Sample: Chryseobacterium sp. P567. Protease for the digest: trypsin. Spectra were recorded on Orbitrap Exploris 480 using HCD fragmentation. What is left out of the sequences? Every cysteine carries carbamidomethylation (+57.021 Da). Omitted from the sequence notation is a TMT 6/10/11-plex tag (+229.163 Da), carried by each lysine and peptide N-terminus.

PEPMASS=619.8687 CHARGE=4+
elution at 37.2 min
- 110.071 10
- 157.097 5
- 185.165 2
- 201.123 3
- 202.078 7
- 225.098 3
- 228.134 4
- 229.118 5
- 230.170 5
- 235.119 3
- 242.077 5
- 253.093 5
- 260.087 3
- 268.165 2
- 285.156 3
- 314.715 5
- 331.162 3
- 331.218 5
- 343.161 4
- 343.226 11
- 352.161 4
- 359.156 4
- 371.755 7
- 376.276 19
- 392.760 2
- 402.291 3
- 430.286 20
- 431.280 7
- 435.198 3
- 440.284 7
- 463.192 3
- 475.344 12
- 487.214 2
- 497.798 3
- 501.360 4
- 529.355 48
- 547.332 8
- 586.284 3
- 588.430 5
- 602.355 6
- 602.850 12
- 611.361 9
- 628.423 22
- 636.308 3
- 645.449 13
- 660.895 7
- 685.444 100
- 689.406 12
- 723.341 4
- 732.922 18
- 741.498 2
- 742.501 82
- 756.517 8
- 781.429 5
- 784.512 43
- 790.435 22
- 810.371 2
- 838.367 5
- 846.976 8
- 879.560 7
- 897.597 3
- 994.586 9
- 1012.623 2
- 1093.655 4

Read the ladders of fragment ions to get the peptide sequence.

The neutral mass of the precursor (m/z 619.8687, 4+) is 2475.446 Da.

Reading from the C-terminal end, the y series starts at water plus a proton (19.018):
y1 376.276: +357.258 = K(+229.16)
y2 475.344: +99.068 = V
y3 588.430: +113.086 = L/I
y4 645.449: +57.019 = G
y5 742.501: +97.052 = P
y6 879.560: +137.059 = H
y7 994.586: +115.026 = D
y8 1093.655: +99.069 = V
From the end of the y ladder to the whole peptide (MH+): 1382.80 = an unread stretch

Reading the b ions from the N-terminus, with a proton (1.007) as the start:
b1 331.218: +330.211 = T with the terminal +229.16
b2 430.286: +99.068 = V
b3 529.355: +99.069 = V
b4 628.423: +99.068 = V
b5 685.444: +57.021 = G
b6 784.512: +99.068 = V
b7 897.597: +113.085 = L/I
b8 1012.623: +115.026 = D

Joining the ladders at b 1012.623 and y 1093.655: 371.18 = an unread stretch

Reading, N- to C-terminus: TVVVGVLD[371.18]VDHPGLVK (unresolved stretches are given as masses). Read L as L or I.

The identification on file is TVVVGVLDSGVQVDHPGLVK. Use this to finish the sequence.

371.18: SGVQ, 371.180 by calculation
The peptide's calculated mass is 2475.447 Da.

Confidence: 99%
Peak annotations: 110.07 [imm H] | 157.10 [int. VG] | 201.12 [int. LD-CO] | 225.10 [int. DH-CO] | 228.13 [int. VQ] | 229.12 [int. LD] | 230.17 [cleaved tag] | 235.12 [int. HP] | 242.08 [int. DSG-H2O] | 253.09 [int. DH] | 260.09 [int. DSG] | 268.17 [int. PGL] | 285.16 [int. GVQ] | 314.72 [y(4)-NH3^2] | 331.22 [b(1)] | 343.16 [int. QVD] | 352.16 [int. VDH] | 359.16 [int. DSGV] | 371.76 [y(5)^2] | 376.28 [y(1)] | 402.29 [a(2)] | 430.29 [b(2)] | 440.28 [y(6)^2] | 475.34 [y(2)] | 497.80 [y(7)^2] | 501.36 [a(3)] | 529.36 [b(3)] | 547.33 [y(8)^2] | 588.43 [y(3)] | 602.36 [y(9)-H2O^2] | 602.85 [y(9)-NH3^2] | 611.36 [y(9)^2] | 628.42 [b(4)] | 645.45 [y(4)] | 660.90 [y(10)^2] | 685.44 [b(5)] | 689.41 [y(11)^2] | 732.92 [y(12)^2] | 742.50 [y(5)] | 756.52 [a(6)] | 781.43 [y(13)-H2O^2] | 784.51 [b(6)] | 790.44 [y(13)^2] | 846.98 [y(14)^2] | 879.56 [y(6)] | 897.60 [b(7)] | 994.59 [y(7)] | 1012.62 [b(8)] | 1093.66 [y(8)]